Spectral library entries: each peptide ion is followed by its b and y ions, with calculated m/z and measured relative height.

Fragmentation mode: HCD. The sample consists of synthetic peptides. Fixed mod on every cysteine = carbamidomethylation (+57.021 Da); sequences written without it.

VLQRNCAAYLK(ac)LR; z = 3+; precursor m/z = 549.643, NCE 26
m/z=175.119 | I=40 | assignment=y1; m/z=213.160 | I=90 | assignment=b2; m/z=249.163 | I=20 | assignment=b4²⁺; m/z=286.200 | I=20 | assignment=y4²⁺; m/z=288.203 | I=50 | assignment=y2; m/z=367.732 | I=110 | assignment=y5²⁺; m/z=386.200 | I=70 | assignment=b6²⁺; m/z=421.719 | I=100 | assignment=b7²⁺; m/z=457.237 | I=90 | assignment=b8²⁺; m/z=458.309 | I=260 | assignment=y3;
m/z=538.769 | I=20 | assignment=b9²⁺; m/z=571.393 | I=370 | assignment=y4; m/z=595.311 | I=10 | assignment=b10²⁺; m/z=611.362 | I=10 | assignment=b5; m/z=653.856 | I=110 | assignment=y10²⁺; m/z=717.885 | I=999 | assignment=y11²⁺; m/z=734.456 | I=470 | assignment=y5; m/z=771.393 | I=40 | assignment=b6; m/z=774.427 | I=390 | assignment=y12²⁺; m/z=805.493 | I=350 | assignment=y6;
m/z=842.430 | I=70 | assignment=b7; m/z=876.530 | I=60 | assignment=y7; m/z=913.467 | I=220 | assignment=b8; m/z=1076.531 | I=60 | assignment=b9

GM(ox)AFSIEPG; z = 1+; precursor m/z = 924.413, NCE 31
m/z=173.092 | I=400 | assignment=y2; m/z=205.064 | I=430 | assignment=b2; m/z=276.101 | I=999 | assignment=b3; m/z=302.135 | I=50 | assignment=y3; m/z=423.170 | I=220 | assignment=b4; m/z=510.202 | I=140 | assignment=b5; m/z=623.286 | I=110 | assignment=b6; m/z=752.328 | I=60 | assignment=b7

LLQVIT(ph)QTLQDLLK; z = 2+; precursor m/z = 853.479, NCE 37
m/z=147.113 | I=350 | assignment=y1; m/z=227.175 | I=529 | assignment=b2; m/z=260.197 | I=290 | assignment=y2; m/z=355.234 | I=999 | assignment=b3; m/z=373.281 | I=230 | assignment=y3; m/z=454.302 | I=310 | assignment=b4; m/z=488.308 | I=340 | assignment=y4; m/z=567.386 | I=40 | assignment=b5; m/z=616.366 | I=250 | assignment=y5; m/z=729.451 | I=240 | assignment=y6;
m/z=830.498 | I=340 | assignment=y7; m/z=958.557 | I=160 | assignment=y8

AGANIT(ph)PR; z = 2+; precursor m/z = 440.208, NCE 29
m/z=129.066 | I=320 | assignment=b2; m/z=175.119 | I=90 | assignment=y1; m/z=200.103 | I=90 | assignment=b3; m/z=272.172 | I=999 | assignment=y2; m/z=314.146 | I=60 | assignment=b4; m/z=340.660 | I=60 | assignment=y5²⁺; m/z=376.179 | I=20 | assignment=y6²⁺; m/z=427.230 | I=20 | assignment=b5; m/z=453.186 | I=210 | assignment=y3; m/z=566.270 | I=190 | assignment=y4;
m/z=680.313 | I=300 | assignment=y5; m/z=751.350 | I=70 | assignment=y6; m/z=808.371 | I=110 | assignment=y7

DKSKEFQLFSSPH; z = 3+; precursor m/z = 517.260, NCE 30
m/z=156.077 | I=370 | assignment=y1; m/z=166.084 | I=50 | assignment=b3²⁺; m/z=244.129 | I=180 | assignment=b2; m/z=253.130 | I=999 | assignment=y2; m/z=287.635 | I=140 | assignment=y5²⁺; m/z=331.161 | I=40 | assignment=b3; m/z=340.162 | I=200 | assignment=y3; m/z=368.187 | I=90 | assignment=b6²⁺; m/z=427.194 | I=669 | assignment=y4; m/z=432.217 | I=120 | assignment=b7²⁺;
m/z=459.256 | I=30 | assignment=b4; m/z=488.759 | I=140 | assignment=b8²⁺; m/z=562.293 | I=50 | assignment=b9²⁺; m/z=574.262 | I=949 | assignment=y5; m/z=605.809 | I=50 | assignment=b10²⁺; m/z=653.825 | I=360 | assignment=y11²⁺; m/z=687.346 | I=480 | assignment=y6; m/z=735.367 | I=60 | assignment=b6; m/z=815.405 | I=40 | assignment=y7; m/z=863.426 | I=160 | assignment=b7;
m/z=976.510 | I=100 | assignment=b8; m/z=1091.516 | I=40 | assignment=y9

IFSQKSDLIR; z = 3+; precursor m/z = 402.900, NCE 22
m/z=175.119 | I=20 | assignment=y1; m/z=261.160 | I=90 | assignment=b2; m/z=288.203 | I=10 | assignment=y2; m/z=366.224 | I=30 | assignment=y6²⁺; m/z=401.287 | I=40 | assignment=y3; m/z=430.253 | I=20 | assignment=y7²⁺; m/z=473.769 | I=999 | assignment=y8²⁺; m/z=516.314 | I=20 | assignment=y4; m/z=547.304 | I=929 | assignment=y9²⁺; m/z=603.346 | I=100 | assignment=y5;
m/z=604.345 | I=30 | assignment=b5; m/z=731.441 | I=90 | assignment=y6

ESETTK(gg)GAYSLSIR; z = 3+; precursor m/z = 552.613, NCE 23
m/z=175.119 | I=40 | assignment=y1; m/z=217.082 | I=70 | assignment=b2; m/z=244.663 | I=40 | assignment=y4²⁺; m/z=288.179 | I=80 | assignment=y5²⁺; m/z=288.203 | I=40 | assignment=y2; m/z=346.124 | I=30 | assignment=b3; m/z=369.711 | I=300 | assignment=y6²⁺; m/z=375.235 | I=539 | assignment=y3; m/z=395.682 | I=10 | assignment=b6²⁺; m/z=405.229 | I=20 | assignment=y7²⁺;
m/z=433.740 | I=20 | assignment=y8²⁺; m/z=447.172 | I=20 | assignment=b4; m/z=488.319 | I=440 | assignment=y4; m/z=548.220 | I=20 | assignment=b5; m/z=554.809 | I=220 | assignment=y9²⁺; m/z=575.351 | I=999 | assignment=y5; m/z=584.759 | I=20 | assignment=b10²⁺; m/z=605.333 | I=190 | assignment=y10²⁺; m/z=655.857 | I=190 | assignment=y11²⁺; m/z=720.378 | I=140 | assignment=y12²⁺;
m/z=738.414 | I=589 | assignment=y6; m/z=763.894 | I=70 | assignment=y13²⁺; m/z=790.358 | I=20 | assignment=b6; m/z=809.452 | I=70 | assignment=y7; m/z=847.379 | I=20 | assignment=b7; m/z=866.473 | I=190 | assignment=y8

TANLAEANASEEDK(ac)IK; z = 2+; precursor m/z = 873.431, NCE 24
m/z=147.113 | I=130 | assignment=y1; m/z=173.092 | I=60 | assignment=b2; m/z=260.197 | I=80 | assignment=y2; m/z=287.135 | I=539 | assignment=b3; m/z=400.219 | I=360 | assignment=b4; m/z=430.302 | I=80 | assignment=y3; m/z=471.256 | I=320 | assignment=b5; m/z=545.329 | I=90 | assignment=y4; m/z=600.299 | I=240 | assignment=b6; m/z=671.336 | I=190 | assignment=b7;
m/z=673.825 | I=50 | assignment=y12²⁺; m/z=674.372 | I=100 | assignment=y5; m/z=730.367 | I=70 | assignment=y13²⁺; m/z=785.379 | I=90 | assignment=b8; m/z=787.389 | I=180 | assignment=y14²⁺; m/z=803.415 | I=150 | assignment=y6; m/z=856.416 | I=300 | assignment=b9; m/z=890.447 | I=659 | assignment=y7; m/z=943.448 | I=50 | assignment=b10; m/z=961.484 | I=460 | assignment=y8;
m/z=1075.527 | I=789 | assignment=y9; m/z=1146.564 | I=889 | assignment=y10; m/z=1201.533 | I=10 | assignment=b12; m/z=1275.606 | I=999 | assignment=y11; m/z=1346.643 | I=889 | assignment=y12; m/z=1459.728 | I=120 | assignment=y13; m/z=1486.666 | I=30 | assignment=b14; m/z=1573.770 | I=20 | assignment=y14; m/z=1599.750 | I=20 | assignment=b15

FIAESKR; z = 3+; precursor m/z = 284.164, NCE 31
m/z=175.119 | I=579 | assignment=y1; m/z=195.627 | I=140 | assignment=y3²⁺; m/z=260.148 | I=40 | assignment=y4²⁺; m/z=261.160 | I=40 | assignment=b2; m/z=295.666 | I=240 | assignment=y5²⁺; m/z=303.214 | I=140 | assignment=y2; m/z=390.246 | I=999 | assignment=y3; m/z=519.289 | I=689 | assignment=y4; m/z=590.326 | I=939 | assignment=y5

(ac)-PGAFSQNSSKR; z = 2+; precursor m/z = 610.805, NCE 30
m/z=175.119 | I=230 | assignment=y1; m/z=197.092 | I=999 | assignment=b2; m/z=268.129 | I=979 | assignment=b3; m/z=303.214 | I=30 | assignment=y2; m/z=360.193 | I=10 | assignment=y6²⁺; m/z=390.246 | I=50 | assignment=y3; m/z=403.709 | I=80 | assignment=y7²⁺; m/z=415.198 | I=140 | assignment=b4; m/z=477.244 | I=220 | assignment=y8²⁺; m/z=502.230 | I=40 | assignment=b5;
m/z=512.762 | I=120 | assignment=y9²⁺; m/z=591.321 | I=200 | assignment=y5; m/z=719.379 | I=200 | assignment=y6; m/z=806.411 | I=629 | assignment=y7; m/z=953.480 | I=689 | assignment=y8; m/z=1024.517 | I=60 | assignment=y9; m/z=1046.490 | I=30 | assignment=b10; m/z=1081.538 | I=310 | assignment=y10

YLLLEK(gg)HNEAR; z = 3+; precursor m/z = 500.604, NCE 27
m/z=175.119 | I=20 | assignment=y1; m/z=246.156 | I=50 | assignment=y2; m/z=277.155 | I=160 | assignment=b2; m/z=375.199 | I=10 | assignment=y3; m/z=390.239 | I=30 | assignment=b3; m/z=434.723 | I=70 | assignment=y6²⁺; m/z=489.242 | I=50 | assignment=y4; m/z=499.244 | I=130 | assignment=y7²⁺; m/z=555.786 | I=300 | assignment=y8²⁺; m/z=612.328 | I=999 | assignment=y9²⁺;
m/z=626.300 | I=80 | assignment=y5; m/z=668.870 | I=200 | assignment=y10²⁺; m/z=868.438 | I=30 | assignment=y6; m/z=997.481 | I=40 | assignment=y7; m/z=1110.565 | I=10 | assignment=y8

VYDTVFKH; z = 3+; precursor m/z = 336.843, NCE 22
m/z=156.077 | I=230 | assignment=y1; m/z=263.139 | I=30 | assignment=b2; m/z=265.658 | I=10 | assignment=y4²⁺; m/z=284.172 | I=50 | assignment=y2; m/z=316.182 | I=130 | assignment=y5²⁺; m/z=373.695 | I=270 | assignment=y6²⁺; m/z=378.166 | I=20 | assignment=b3; m/z=431.240 | I=190 | assignment=y3; m/z=455.227 | I=999 | assignment=y7²⁺; m/z=479.214 | I=40 | assignment=b4;
m/z=530.309 | I=120 | assignment=y4; m/z=631.356 | I=240 | assignment=y5; m/z=746.383 | I=170 | assignment=y6